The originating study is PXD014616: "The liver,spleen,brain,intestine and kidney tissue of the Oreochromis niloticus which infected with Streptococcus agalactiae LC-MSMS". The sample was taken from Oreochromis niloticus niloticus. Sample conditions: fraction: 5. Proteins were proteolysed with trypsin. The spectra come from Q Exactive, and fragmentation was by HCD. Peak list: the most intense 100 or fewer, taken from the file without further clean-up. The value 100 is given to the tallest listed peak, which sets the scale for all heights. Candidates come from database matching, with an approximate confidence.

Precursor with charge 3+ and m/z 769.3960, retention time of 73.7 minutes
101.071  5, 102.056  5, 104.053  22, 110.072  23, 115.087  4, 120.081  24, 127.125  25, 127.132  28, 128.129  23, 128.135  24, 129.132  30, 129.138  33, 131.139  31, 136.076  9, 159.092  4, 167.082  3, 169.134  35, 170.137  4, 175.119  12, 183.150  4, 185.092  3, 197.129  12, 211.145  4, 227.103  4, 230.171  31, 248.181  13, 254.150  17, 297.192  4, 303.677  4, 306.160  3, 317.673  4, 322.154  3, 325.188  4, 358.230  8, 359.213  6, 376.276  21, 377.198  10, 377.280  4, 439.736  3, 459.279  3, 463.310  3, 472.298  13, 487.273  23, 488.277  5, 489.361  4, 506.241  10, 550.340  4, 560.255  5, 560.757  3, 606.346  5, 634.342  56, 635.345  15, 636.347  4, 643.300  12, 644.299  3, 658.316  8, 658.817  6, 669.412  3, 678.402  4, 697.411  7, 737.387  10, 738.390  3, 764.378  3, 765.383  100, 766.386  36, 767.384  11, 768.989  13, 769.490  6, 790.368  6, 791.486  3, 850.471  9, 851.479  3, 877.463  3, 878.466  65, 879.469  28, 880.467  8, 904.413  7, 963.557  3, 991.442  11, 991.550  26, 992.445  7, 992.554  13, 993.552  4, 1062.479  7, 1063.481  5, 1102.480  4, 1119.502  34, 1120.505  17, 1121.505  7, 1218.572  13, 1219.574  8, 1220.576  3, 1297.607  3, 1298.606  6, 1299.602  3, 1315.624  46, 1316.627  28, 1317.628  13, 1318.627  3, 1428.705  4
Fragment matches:
imm(Q) 101.071
imm(E) 102.056
imm(M) 104.053
imm(H) 110.072
imm(F) 120.081
tag reporter 127.125
tag reporter 127.132
tag reporter 128.129
tag reporter 128.135
tag reporter 129.132
tag reporter 129.138
tag reporter 131.139
PV-CO internal 169.134
PV-CO internal M+1 170.137
y1 175.119
LP-CO internal 183.150
PV internal 197.129
LP internal 211.145
intact tag 230.171
PVG internal 254.150
y2 306.160
y5++ 322.154
PVGA internal 325.188
b1 358.230
y3 377.198
a2 459.279
b2 487.273
b2 M+1 488.277
y4 506.241
y10++ 560.255
y10++ M+1 560.757
a3 606.346
b3 634.342
b3 M+1 635.345
b3 M+2 636.347
y5 643.300
y5 M+1 644.299
y12++ 658.316
y12++ M+1 658.817
a4 737.387
a4 M+1 738.390
b4 765.383
b4 M+1 766.386
b4 M+2 767.384
y6 790.368
a5 850.471
a5 M+1 851.479
b5 878.466
b5 M+1 879.469
b5 M+2 880.467
y7 904.413
a6 963.557
y8 991.442
b6 991.550
y8 M+1 992.445
b6 M+1 992.554
b6 M+2 993.552
y9 1062.479
y9 M+1 1063.481
y10-NH3 1102.480
y10 1119.502
y10 M+1 1120.505
y10 M+2 1121.505
y11 1218.572
y11 M+1 1219.574
y11 M+2 1220.576
y12-H2O 1297.607
y12-NH3 1298.606
y12-NH3 M+1 1299.602
y12 1315.624
y12 M+1 1316.627
y12 M+2 1317.628
y12 M+3 1318.627
y13 1428.705
Potential peptides:
1. (tmt)-QEFMILPVGASNFHEAMR, high
Formula: C100[13C]4H161N26[15N]O28S2
Precursor error: +4.8 ppm
Explained intensity: 88%
Neutral mass: 2305.166 Da